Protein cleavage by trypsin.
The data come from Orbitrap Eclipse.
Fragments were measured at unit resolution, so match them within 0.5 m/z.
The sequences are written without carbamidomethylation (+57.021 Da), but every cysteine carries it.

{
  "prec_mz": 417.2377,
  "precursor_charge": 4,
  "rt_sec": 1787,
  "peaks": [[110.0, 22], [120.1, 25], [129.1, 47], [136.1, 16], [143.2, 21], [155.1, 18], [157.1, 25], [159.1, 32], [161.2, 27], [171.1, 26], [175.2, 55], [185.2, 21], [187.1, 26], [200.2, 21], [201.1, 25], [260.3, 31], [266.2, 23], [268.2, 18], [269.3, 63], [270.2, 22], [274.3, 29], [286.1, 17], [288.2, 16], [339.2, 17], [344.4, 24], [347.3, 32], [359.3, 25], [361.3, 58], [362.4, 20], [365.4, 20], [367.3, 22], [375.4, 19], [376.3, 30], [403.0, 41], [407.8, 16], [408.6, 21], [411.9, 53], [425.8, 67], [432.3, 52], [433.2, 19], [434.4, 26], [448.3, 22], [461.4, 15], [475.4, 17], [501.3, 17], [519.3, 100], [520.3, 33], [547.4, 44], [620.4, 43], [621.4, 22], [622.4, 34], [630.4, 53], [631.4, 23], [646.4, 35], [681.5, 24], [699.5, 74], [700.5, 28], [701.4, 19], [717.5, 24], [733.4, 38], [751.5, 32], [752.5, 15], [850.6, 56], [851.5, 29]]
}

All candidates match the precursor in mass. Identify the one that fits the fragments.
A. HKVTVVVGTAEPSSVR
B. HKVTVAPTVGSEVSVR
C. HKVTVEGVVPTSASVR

Answer: C (HKVTVEGVVPTSASVR). b and y ions with a match: 9 for A, 9 for B and 20 for C.

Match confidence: high
Assignments:
mz,ion
175.2,y1
260.3,y5²⁺
266.2,b2
274.3,y2
347.3,b3-H2O
359.3,y7²⁺
361.3,y3
362.4,y3+i
365.4,b3
376.3,b7²⁺
425.8,b8²⁺
432.3,y4
433.2,y4+i
448.3,b4-H2O
475.4,b9²⁺
501.3,y5-H2O
519.3,y5
520.3,y5+i
547.4,b5-H2O
620.4,y6
621.4,y6+i
717.5,y7
733.4,b7-H2O
751.5,b7
752.5,b7+i
850.6,b8
851.5,b8+i